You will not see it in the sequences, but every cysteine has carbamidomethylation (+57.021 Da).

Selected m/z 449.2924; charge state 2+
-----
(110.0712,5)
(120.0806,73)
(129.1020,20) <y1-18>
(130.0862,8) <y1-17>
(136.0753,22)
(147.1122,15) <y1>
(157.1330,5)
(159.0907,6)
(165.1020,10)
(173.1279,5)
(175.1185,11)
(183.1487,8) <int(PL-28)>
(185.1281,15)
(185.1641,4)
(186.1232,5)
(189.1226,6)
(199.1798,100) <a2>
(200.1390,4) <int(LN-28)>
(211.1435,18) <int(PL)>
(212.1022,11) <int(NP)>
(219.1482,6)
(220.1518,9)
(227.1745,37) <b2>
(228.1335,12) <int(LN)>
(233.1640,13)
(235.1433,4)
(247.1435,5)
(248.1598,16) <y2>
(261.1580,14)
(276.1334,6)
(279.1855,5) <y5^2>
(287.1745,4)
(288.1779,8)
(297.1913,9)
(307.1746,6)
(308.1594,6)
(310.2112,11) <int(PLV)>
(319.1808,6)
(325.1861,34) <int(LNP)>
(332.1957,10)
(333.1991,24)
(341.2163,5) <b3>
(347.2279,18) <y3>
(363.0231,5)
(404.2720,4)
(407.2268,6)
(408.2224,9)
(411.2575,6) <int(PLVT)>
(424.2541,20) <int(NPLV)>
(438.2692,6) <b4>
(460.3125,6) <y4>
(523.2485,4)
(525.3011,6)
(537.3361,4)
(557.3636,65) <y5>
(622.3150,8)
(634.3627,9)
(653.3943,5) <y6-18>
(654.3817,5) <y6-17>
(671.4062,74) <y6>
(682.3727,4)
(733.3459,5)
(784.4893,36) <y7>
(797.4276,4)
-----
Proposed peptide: ILNPLVTK
Posterior probability: 99%
Alternative assignments: none close
Error: +0.8 ppm | Backbone bonds with an ion: 7 of 7 | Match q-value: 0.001 | Measured neutral mass: 896.570 Da

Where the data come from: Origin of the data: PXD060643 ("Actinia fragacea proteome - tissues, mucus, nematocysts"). Origin (species): Actinia fragacea. The sample: material: nematocysts; extract: SDT buffer protein extract, trypsin digest. Enzyme: trypsin. Mass spectrometer used: Q Exactive HF.